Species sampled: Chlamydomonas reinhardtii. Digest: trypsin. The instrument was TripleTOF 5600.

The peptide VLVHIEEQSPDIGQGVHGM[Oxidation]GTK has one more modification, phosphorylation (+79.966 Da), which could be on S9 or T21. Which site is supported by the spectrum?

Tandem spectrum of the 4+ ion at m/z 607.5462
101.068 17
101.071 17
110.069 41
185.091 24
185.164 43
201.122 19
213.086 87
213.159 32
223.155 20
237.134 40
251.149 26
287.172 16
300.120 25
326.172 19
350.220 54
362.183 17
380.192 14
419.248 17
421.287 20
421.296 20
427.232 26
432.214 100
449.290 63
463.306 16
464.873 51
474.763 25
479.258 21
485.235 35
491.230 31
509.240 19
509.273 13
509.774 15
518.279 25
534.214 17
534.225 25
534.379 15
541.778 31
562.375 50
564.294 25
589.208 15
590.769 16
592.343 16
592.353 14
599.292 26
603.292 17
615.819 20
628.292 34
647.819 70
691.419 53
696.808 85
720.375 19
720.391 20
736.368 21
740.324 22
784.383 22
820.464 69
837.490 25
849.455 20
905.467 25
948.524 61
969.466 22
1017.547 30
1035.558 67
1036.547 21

Modification at T21 explains y13+++ at 464.873, y13++ at 696.808 and b9 at 1035.558; modification at S9 does not. The modified site is T21, giving VLVHIEEQSPDIGQGVHGM[Oxidation]GT[Phospho]K.

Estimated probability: 98%
Explained peaks:
696.81: y13++
647.82: y13-H3PO4++
820.46: b7
1035.56: b9
449.29: b4
948.52: b8
350.22: internal LVH
691.42: b6
464.87: y13+++
562.38: b5
185.16: a2
110.07: immonium H
237.13: internal VH
485.24: y10-H3PO4++
628.29: y6-H3PO4
213.16: b2
491.23: y5-H3PO4
541.78: y11-H3PO4++
1017.55: b9-H2O
599.29: y12-H3PO4++
300.12: internal SPD
518.28: b9++
534.23: y10++
474.76: b8++
784.38: y8-H3PO4
969.47: y10-H3PO4
740.32: y14++
421.30: a4
509.24: internal HIEE
326.17: internal PDI
603.29: parent-NH3++++
101.07: immonium Q
590.77: y11++
463.31: internal LVHI
287.17: y3-H3PO4
509.77: b9-NH3++
534.38: a5
589.21: y5
509.27: b9-H2O++